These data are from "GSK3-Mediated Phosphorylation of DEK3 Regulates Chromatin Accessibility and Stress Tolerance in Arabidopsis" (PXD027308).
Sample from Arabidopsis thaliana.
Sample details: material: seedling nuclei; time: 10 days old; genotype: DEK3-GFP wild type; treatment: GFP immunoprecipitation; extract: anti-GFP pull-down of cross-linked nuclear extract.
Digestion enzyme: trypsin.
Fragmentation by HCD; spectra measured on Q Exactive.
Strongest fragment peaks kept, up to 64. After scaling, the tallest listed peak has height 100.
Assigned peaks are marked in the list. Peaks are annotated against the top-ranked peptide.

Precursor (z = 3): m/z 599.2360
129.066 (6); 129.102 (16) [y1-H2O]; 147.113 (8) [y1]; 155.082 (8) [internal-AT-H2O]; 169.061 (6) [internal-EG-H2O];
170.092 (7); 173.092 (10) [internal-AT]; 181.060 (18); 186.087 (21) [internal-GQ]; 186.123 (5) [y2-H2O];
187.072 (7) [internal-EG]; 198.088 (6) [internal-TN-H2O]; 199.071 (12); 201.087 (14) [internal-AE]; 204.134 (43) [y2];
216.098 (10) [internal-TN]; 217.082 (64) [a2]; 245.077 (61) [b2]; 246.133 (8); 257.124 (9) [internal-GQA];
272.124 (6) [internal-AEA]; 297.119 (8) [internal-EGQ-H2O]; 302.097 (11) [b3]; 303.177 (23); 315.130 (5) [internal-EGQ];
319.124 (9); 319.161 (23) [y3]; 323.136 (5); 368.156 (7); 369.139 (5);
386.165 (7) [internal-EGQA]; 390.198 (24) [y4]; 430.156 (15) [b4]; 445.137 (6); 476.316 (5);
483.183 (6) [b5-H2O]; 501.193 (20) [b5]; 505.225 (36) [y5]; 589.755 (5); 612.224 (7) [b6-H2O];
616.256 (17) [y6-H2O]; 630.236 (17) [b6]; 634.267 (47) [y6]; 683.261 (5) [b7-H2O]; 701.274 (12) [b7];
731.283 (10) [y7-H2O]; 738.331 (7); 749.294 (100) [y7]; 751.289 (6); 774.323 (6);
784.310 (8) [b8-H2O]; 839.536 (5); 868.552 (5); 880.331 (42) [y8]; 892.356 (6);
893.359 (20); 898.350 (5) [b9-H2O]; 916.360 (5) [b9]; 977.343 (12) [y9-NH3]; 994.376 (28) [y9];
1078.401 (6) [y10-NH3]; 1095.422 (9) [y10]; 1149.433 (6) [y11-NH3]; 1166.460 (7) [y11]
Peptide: DEGQAEATNMDEDADGK (0.99)
Mods: none | Intensity explained: 82% | Precursor neutral mass: 1794.686 Da | Residues whose order the peaks leave open: D1-E2